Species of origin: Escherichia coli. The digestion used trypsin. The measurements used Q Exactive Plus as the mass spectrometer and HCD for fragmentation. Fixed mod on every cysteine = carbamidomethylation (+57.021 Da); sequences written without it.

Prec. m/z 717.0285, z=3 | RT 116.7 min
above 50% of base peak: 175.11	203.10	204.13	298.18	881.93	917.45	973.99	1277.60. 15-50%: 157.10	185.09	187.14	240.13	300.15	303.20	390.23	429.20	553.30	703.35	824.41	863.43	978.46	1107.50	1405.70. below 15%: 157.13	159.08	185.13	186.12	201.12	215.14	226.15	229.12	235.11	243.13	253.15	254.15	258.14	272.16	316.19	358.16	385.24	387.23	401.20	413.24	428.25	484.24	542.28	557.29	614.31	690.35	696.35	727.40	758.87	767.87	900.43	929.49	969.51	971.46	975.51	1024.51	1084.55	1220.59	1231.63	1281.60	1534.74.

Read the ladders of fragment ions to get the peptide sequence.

For precursor m/z 717.0285 and charge 3+: neutral mass 2148.064 Da.

y fragments, read from the C-terminus, starting with one water and one proton (19.018):
y2 204.13: +185.11 = a gap (could be G + K, in either order)
y3 303.20: +99.07 = V
y4 390.23: +87.03 = S
y5 553.30: +163.07 = Y
y7 863.43: +310.13 = a gap (could be F + Y, in either order)
y8 978.46: +115.03 = D
y9 1107.50: +129.04 = E
y10 1220.59: +113.09 = L/I
y11 1277.60: +57.01 = G
y12 1405.70: +128.10 = K
y13 1534.74: +129.04 = E
From the final y ion to the whole peptide (MH+): 614.33 = a gap (residues unknown)

b series from the N-terminal end, starting value H+ (1.007):
b2 203.10: +202.09 = a gap (could be A + M, or T + T, in either order)
b3 316.19: +113.09 = L/I
b4 387.23: +71.04 = A
b? 929.49: +542.26 = a gap (residues unknown)

Given the precursor mass, the b ion at 387.23 and the y ion at 1534.74 break bonds that are 228.11 apart: a gap (could be D + L/I, or E + V, or M + P, in either order)

Partial sequence: [gap 202.09]LA[gap 228.11]EKGLED[gap 310.13]YSV[gap 185.11]. L is written for L/I.

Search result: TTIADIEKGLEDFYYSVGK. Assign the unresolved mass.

TT weighs 202.095, for the gap of 202.09.
DI weighs 228.111, for the gap of 228.11.
FY weighs 310.132, for the gap of 310.13.
GK weighs 185.116, for the gap of 185.11.
The peptide's calculated mass is 2148.063 Da.

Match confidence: 99%
Annotated peaks:
157.10 int VG
157.13 int IA-CO
175.11 a2
185.09 b2-H2O
185.13 int IA
186.12 y2-H2O
187.14 int TI-CO
201.12 int DI-CO
203.10 b2
204.13 y2
215.14 int TI
229.12 int DI
240.13 int EK-H2O
243.13 int IE
258.14 int EK
298.18 b3-H2O
300.15 int IAD
303.20 y3
316.19 b3
358.16 int DIE
387.23 b4
390.23 y4
401.20 int TIAD
413.24 int IADI
428.25 int IEKG
429.20 int ADIE
484.24 b5-H2O
553.30 y5
703.35 y12++
758.87 y13-H2O++
767.87 y13++
824.41 y14++
863.43 y7
881.93 y15++
917.45 y16++
929.49 b9
973.99 y17++
978.46 y8
1024.51 y18++
1107.50 y9
1220.59 y10
1277.60 y11
1405.70 y12
1534.74 y13